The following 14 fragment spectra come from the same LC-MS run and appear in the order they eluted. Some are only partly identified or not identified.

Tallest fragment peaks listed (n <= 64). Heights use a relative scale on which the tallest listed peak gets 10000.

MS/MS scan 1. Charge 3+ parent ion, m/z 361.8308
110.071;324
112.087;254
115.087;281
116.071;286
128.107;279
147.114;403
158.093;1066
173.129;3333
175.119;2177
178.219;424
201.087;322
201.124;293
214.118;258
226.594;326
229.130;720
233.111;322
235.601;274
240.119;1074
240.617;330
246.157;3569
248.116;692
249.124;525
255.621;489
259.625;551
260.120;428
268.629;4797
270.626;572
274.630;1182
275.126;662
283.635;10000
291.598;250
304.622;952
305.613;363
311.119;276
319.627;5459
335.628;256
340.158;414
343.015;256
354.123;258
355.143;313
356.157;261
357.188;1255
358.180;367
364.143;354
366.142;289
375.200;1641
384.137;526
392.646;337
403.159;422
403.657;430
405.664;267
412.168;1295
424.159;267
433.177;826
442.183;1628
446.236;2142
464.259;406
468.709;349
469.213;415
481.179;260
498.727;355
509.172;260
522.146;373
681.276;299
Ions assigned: 246.157 y2, 173.129 a2, 175.119 y1, 446.236 y4, 375.200 y3, 442.183 y8 2+, 357.188 y3-H2O, 158.093 y1-NH3, 433.177 y8-H2O 2+, 229.130 y2-NH3, 384.137 y7-NH3 2+, 498.727 y9 2+, 392.646 y7 2+, 201.124 b2, 356.157 precursor-NH3 3+, 335.628 y6 2+, 112.087 imm. R-NH3, 291.598 y5-NH3 2+
Suggested sequence: SIVNADAEAR with a calcium ion in place of two protons (+37.947 Da); the site is not settled [fairly high]

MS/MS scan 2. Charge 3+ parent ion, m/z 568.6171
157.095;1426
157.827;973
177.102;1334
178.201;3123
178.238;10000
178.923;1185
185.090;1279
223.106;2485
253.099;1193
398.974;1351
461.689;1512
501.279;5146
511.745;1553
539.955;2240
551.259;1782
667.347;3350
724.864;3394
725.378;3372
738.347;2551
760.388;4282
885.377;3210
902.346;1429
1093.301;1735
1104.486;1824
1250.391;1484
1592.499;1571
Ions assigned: 501.279 y4, 760.388 y16 2+, 724.864 y15 2+, 667.347 y14 2+, 1104.486 b13, 157.095 a2, 185.090 b2
Suggested sequence: SPADGGGLVDGGVVPQTR and a sodium ion in place of a proton (+21.982 Da), position not fixed by the fragments [low]

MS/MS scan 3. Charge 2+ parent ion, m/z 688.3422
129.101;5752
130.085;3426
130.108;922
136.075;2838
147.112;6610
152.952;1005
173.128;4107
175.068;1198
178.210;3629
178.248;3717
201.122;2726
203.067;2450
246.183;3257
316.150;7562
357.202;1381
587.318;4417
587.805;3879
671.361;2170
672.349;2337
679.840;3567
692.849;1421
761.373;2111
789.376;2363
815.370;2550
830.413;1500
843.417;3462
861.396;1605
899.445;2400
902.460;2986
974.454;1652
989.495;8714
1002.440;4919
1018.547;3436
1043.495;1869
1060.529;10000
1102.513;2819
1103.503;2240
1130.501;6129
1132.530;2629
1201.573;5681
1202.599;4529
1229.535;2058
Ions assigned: 1060.529 y9, 989.495 y8, 316.150 b3, 147.112 y1, 1130.501 b10, 129.101 y1-H2O, 1002.440 b9, 587.318 y10 2+, 173.128 int(SL-CO), 130.085 y1-NH3, 246.183 y2, 902.460 y7, 136.075 imm. Y, 201.122 int(SL), 203.067 b2, 789.376 y6, 1043.495 y9-NH3, 175.068 a2
Suggested sequence: SDIASLTYEQVK + a sodium ion in place of a proton (+21.982 Da) (site open) [fairly high]

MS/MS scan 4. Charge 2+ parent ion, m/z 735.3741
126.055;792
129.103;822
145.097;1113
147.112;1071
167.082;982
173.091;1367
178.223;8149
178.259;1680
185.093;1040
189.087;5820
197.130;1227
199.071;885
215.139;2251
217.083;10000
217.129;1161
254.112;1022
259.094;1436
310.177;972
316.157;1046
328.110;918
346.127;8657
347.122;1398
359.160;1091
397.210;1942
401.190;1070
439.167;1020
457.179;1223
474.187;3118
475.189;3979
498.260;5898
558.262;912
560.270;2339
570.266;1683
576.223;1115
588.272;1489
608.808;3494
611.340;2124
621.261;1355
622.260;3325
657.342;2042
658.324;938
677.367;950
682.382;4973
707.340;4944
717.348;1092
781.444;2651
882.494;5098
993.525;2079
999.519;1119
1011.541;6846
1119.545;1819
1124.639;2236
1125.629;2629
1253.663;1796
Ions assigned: none
Suggested sequence: no reliable match

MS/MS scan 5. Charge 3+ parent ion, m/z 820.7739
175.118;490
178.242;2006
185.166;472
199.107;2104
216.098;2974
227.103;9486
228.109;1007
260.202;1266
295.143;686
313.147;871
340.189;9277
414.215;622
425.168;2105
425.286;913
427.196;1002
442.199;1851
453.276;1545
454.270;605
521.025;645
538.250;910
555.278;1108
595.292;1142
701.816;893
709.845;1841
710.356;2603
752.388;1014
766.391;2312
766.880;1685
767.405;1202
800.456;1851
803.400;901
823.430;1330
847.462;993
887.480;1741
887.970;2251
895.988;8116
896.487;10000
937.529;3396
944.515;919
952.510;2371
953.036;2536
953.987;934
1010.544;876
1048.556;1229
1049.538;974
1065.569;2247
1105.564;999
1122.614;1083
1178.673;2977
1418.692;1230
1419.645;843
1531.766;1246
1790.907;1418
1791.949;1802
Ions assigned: 896.487 y16 2+, 340.189 int(PEI), 937.529 y8, 1178.673 y10, 216.098 b2, 953.036 y17 2+, 887.970 y16-NH3 2+, 1065.569 y9, 425.168 b4-NH3, 442.199 b4, 800.456 y7, 1791.949 y16, 887.480 y16-H2O 2+, 453.276 int(PEIL), 260.202 y2, 1048.556 y9-NH3, 555.278 b5, 1122.614 y20 2+, 944.515 y17-NH3 2+, 538.250 b5-NH3, 313.147 b3, 295.143 b3-H2O
Suggested sequence: TNPEILPSQN[Deamidated]SVLQHNQANIIK at M+1 [low]; alternatively TNPEILPSQNSVLQHNQANIIK at M+2 [very low]; alternatively TNPEILPSQ[Deamidated]NSVLQHNQANIIK at M+1 [very low]

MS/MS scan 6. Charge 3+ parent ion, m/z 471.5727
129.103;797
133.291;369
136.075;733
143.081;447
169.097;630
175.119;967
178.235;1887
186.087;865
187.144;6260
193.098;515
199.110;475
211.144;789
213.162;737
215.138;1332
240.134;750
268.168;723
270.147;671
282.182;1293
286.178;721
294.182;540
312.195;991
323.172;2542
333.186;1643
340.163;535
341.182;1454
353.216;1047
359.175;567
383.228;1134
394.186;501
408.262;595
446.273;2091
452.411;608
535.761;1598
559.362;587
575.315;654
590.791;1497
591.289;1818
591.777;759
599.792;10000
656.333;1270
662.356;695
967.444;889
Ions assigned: 599.792 y11 2+, 187.144 a2, 446.273 y4, 591.289 y11-H2O 2+ iso1, 333.186 y3, 535.761 y10 2+, 590.791 y11-H2O 2+, 215.138 b2, 656.333 y12 2+, 175.119 y1, 967.444 b9, 662.356 y6, 575.315 y5
Suggested sequence: TLQESVASELASR with a sodium ion in place of a proton (+21.982 Da); the site is not settled [fairly high]

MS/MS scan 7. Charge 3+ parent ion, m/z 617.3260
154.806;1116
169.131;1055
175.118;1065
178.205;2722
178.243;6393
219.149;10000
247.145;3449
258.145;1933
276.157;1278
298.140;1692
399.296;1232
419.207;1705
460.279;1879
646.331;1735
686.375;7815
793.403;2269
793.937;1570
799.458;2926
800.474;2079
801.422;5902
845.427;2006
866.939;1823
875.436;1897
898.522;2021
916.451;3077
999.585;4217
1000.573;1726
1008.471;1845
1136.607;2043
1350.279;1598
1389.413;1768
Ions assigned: 219.149 a2, 686.375 y6, 801.422 y14 2+, 999.585 y9, 247.145 b2, 799.458 y7, 898.522 y8, 258.145 y2-H2O, 460.279 y4, 298.140 int(PEA), 276.157 y2
Suggested sequence: VFSYTNHTVLPEALEK at M+2 [fairly high]
Order not fixed by the main ion series: V1-F2, S3-H7, P11-E12, A13-L14, E15-K16

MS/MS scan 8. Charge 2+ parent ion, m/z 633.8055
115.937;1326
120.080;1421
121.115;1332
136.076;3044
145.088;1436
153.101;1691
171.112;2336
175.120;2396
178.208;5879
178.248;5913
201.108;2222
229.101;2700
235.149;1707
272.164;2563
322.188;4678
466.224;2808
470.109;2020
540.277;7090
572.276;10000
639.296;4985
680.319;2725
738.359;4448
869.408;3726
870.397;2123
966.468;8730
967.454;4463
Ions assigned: 966.468 y8, 639.296 y5, 322.188 y2, 738.359 y6, 869.408 y7, 272.164 a3, 175.120 y1, 171.112 b2, 153.101 b2-H2O, 120.080 imm. F
Suggested sequence: LGEPMVMADFR at M+1 [high]
Order not fixed by the main ion series: L1-G2, M7-D9

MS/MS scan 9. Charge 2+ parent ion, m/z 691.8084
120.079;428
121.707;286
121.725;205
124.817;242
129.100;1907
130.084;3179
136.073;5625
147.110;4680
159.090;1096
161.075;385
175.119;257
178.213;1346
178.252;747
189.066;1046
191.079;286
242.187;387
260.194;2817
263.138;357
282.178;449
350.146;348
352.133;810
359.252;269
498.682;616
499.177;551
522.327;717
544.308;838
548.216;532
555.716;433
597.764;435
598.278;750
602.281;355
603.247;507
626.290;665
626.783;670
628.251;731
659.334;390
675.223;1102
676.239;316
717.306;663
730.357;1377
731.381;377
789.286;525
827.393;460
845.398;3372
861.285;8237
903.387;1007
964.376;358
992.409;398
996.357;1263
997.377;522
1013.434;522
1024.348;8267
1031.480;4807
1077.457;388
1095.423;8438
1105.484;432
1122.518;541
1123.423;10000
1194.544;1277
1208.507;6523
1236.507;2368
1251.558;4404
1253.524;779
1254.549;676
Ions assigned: 1123.423 b9, 1095.423 a9, 1024.348 b8, 861.285 b7, 1208.507 a10, 136.073 imm. Y, 1031.480 y8, 147.110 y1, 1251.558 y10, 845.398 y7, 130.084 y1-NH3, 260.194 y2, 1236.507 b10, 1194.544 y9, 996.357 a8, 159.090 imm. W, 189.066 b2, 352.133 b3, 522.327 y4, 626.290 y10 2+, 827.393 y7-H2O, 597.764 y9 2+, 659.334 y5, 242.187 y2-H2O, 161.075 a2, 263.138 int(YV)
Suggested sequence: MGYWDADYVIK with a sodium ion in place of a proton (+21.982 Da) (unlocalised) [fairly high]

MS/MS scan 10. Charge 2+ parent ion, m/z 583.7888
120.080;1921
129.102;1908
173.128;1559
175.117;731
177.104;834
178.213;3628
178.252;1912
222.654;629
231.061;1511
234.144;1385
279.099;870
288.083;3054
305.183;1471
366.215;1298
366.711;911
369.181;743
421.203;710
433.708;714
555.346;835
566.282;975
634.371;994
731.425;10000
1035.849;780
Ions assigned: 731.425 y6, 288.083 b3, 120.080 imm. F, 231.061 b2, 366.215 y6 2+, 634.371 y5, 175.117 y1
Suggested sequence: DDGFPFLQAR at M+1 [high]
Order not fixed by the main ion series: F6-A9

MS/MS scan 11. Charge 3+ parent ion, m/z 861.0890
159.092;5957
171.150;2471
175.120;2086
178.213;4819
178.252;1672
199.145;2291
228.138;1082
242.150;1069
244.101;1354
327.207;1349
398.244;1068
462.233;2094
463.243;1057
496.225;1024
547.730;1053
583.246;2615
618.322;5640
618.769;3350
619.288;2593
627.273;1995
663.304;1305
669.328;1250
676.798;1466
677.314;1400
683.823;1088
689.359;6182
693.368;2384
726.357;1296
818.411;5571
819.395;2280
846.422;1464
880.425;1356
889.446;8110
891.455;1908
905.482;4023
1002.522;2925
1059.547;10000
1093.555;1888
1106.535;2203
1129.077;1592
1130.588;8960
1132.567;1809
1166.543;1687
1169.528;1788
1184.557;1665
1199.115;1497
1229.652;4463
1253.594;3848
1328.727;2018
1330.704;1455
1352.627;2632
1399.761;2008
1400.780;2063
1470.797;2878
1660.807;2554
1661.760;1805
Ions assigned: none
Suggested sequence: unidentified

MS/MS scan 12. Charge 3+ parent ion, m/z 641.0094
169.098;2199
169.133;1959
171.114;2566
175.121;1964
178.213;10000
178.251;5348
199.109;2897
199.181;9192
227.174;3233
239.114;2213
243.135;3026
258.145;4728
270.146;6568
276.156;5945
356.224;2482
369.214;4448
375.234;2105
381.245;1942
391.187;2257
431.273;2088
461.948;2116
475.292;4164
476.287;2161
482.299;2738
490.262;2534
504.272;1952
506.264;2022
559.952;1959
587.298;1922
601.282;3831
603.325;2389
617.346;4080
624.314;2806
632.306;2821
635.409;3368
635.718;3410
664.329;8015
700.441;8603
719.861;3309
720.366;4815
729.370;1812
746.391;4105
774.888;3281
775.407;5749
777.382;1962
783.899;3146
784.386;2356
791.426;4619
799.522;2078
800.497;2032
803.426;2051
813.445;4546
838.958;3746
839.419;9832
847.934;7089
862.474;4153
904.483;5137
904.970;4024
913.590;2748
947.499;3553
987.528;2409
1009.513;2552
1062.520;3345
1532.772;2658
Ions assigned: none
Suggested sequence: no reliable match

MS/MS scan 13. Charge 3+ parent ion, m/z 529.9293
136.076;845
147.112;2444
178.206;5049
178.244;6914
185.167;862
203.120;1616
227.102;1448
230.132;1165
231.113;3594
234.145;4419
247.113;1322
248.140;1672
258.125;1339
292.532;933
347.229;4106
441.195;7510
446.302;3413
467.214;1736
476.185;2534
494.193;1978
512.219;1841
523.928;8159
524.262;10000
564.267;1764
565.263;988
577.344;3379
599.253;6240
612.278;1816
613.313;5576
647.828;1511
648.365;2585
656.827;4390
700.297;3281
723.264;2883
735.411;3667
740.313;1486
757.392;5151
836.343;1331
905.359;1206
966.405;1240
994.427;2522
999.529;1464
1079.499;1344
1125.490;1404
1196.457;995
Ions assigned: 524.262 precursor-NH3 3+, 523.928 precursor-H2O 3+, 613.313 y11 2+, 234.145 y2, 656.827 y12 2+, 347.229 y3, 735.411 y7, 446.302 y4, 577.344 y5, 723.264 b6-NH3, 648.365 y6, 994.427 b9-NH3, 147.112 y1, 248.140 a2, 647.828 y12-H2O 2+, 999.529 y9, 227.102 int(PE), 258.125 b2-H2O, 836.343 b7-NH3
Suggested sequence: QFSPEEISAMVLSK plus a sodium ion in place of a proton (+21.982 Da), site not determined [fairly high]

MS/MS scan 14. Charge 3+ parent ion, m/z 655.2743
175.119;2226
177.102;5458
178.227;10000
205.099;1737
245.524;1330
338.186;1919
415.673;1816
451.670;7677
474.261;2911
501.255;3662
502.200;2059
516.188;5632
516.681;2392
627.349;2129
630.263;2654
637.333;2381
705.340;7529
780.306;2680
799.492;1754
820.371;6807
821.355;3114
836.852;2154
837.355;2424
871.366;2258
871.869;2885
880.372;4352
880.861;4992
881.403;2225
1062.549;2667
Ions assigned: 705.340 y5, 820.371 y6, 177.102 a2, 880.372 y15 2+, 501.255 y3, 871.869 y15-NH3 2+, 780.306 y13 2+, 837.355 y14 2+ iso1, 871.366 y15-H2O 2+, 175.119 y1, 836.852 y14 2+, 338.186 y2, 205.099 b2
Suggested sequence: GFSLSGAEDELDGFYYR with a calcium ion in place of two protons (+37.947 Da) (unlocalised) [fairly high]

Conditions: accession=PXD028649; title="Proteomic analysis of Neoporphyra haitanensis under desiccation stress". The material is from Pyropia haitanensis. The study asks how the intertidal red alga Neoporphyra haitanensis responds at the protein level to desiccation and rehydration cycling. Thalli were air-dried to set relative water contents and then rehydrated. These runs compare fully hydrated thalli with thalli dried to 5% relative water content, using label-free proteomics. Recorded for this sample: material: thalli; treatment: hydrated (control). Enzyme used for proteolysis: trypsin. Fragmentation: HCD; instrument: Orbitrap Fusion Lumos.